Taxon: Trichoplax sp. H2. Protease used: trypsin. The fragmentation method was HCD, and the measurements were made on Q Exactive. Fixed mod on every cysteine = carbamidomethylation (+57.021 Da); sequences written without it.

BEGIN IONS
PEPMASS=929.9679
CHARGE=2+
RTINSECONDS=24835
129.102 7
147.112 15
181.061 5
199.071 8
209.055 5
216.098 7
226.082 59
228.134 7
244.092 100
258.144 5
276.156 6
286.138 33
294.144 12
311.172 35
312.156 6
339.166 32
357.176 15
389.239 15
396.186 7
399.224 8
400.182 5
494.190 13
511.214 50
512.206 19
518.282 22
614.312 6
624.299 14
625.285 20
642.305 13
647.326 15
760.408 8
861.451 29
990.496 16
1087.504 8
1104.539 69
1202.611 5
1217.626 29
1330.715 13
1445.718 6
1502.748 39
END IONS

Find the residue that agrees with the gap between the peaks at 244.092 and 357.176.
gap=113.084; residue=leucine or isoleucine (L/I); residue mass=113.084

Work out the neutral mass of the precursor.
1857.921 Da [(m/z − 1.00728) × 2].

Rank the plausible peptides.
ENIGDLINETLEELEK (confident)

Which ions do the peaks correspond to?
  129.102 y1-H2O
  147.112 y1
  216.098 a2
  226.082 b2-H2O
  228.134 internal NI
  244.092 b2
  258.144 y2-H2O
  276.156 y2
  286.138 internal IGD
  339.166 b3-H2O
  357.176 b3
  389.239 y3
  396.186 b4-H2O
  399.224 internal IGDL
  400.182 internal NIGD
  511.214 b5-H2O
  518.282 y4
  614.312 a6
  624.299 b6-H2O
  625.285 b6-NH3
  642.305 b6
  647.326 y5
  760.408 y6
  861.451 y7
  990.496 y8
  1087.504 y9-NH3
  1104.539 y9
  1217.626 y10
  1330.715 y11
  1445.718 y12
  1502.748 y13

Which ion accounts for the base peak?
The m/z 244.092 peak is b2, meaning the first 2 residues (EN), charge 1+.

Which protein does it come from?
Uncharacterized protein (TRIADDRAFT_25747, B3RY05, Trichoplax adhaerens), residues 198 to 213.

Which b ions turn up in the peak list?
b2, b3 and b6.

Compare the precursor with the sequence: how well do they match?
Calculation gives m/z 929.9677, hence an error of +0.3 ppm.